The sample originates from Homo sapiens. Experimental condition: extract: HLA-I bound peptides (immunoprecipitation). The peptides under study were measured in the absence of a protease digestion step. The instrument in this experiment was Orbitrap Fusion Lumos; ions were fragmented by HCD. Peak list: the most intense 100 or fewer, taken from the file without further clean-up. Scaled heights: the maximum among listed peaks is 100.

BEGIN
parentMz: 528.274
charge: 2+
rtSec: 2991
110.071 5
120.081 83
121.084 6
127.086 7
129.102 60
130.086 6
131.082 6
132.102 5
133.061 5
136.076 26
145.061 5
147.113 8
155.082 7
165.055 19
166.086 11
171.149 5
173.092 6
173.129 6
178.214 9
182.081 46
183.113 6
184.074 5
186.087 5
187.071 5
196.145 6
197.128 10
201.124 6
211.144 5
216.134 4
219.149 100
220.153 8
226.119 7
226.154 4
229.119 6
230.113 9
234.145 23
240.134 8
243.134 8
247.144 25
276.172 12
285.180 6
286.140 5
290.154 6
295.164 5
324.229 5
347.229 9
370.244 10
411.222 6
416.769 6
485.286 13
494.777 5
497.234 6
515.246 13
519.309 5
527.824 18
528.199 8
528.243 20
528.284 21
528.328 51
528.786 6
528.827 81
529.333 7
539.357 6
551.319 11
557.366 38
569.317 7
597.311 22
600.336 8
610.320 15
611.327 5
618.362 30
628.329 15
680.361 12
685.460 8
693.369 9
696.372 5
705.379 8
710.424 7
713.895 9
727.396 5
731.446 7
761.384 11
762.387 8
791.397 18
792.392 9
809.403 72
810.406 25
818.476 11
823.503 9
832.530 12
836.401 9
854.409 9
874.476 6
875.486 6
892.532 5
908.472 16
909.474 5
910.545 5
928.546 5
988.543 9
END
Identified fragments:
mz,ion
182.081,y1
295.164,y2
551.319,y5
680.361,y6
809.403,y7
908.472,y8
247.144,b2
761.384,b7
791.397,y7-H2O
219.149,a2
370.244,int. KGAL
120.081,F immonium
136.076,Y immonium
121.084,F immonium isotope
220.153,a2 isotope
762.387,b7 isotope
810.406,y7 isotope
909.474,y8 isotope
Shortlist:
1. FVEEKGALY (confident, 99%)
Modified residues: none
Formula: C50H74N10O15
Theoretical neutral mass: 1054.5335 Da
Matched intensity: 35%
Protein match: PDZ and LIM domain protein 5 (PDLIM5, Q96HC4)
Position in protein: 458-466
Precursor neutral mass: 1054.533 Da